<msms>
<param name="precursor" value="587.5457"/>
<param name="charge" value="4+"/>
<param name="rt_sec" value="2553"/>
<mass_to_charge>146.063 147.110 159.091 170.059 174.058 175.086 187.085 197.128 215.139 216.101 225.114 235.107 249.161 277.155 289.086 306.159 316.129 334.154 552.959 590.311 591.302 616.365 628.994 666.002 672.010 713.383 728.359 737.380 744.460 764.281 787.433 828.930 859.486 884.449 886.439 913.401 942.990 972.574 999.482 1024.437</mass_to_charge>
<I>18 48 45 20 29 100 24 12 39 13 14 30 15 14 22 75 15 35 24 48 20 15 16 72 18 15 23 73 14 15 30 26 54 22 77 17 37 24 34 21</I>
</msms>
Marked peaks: {"616.365": "y5", "744.460": "y6", "859.486": "y7", "972.574": "y8", "828.930": "y14^2+", "552.959": "y14^3+", "886.439": "y15^2+", "591.302": "y15^3+", "942.990": "y16^2+", "628.994": "y16^3+", "672.010": "y17^3+", "334.154": "b2", "306.159": "a2", "159.091": "Imm-W"}
Interpretation: FWELDGDHDFLIDKENLIK - highly likely
Calculated mass: 2346.1532 Da; Mass error: +0.2 ppm; Bonds covered: 8 of 18; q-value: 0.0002; Measured neutral mass: 2346.154 Da; Order not shown by the fragments: F1-W2, G6-L11, E15-K19

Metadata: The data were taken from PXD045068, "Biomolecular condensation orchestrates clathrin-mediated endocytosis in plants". The sample comes from Arabidopsis thaliana. Sample conditions: strain: PSB-D; material: cell suspension culture. The digestion used trypsin. Spectra from Q Exactive.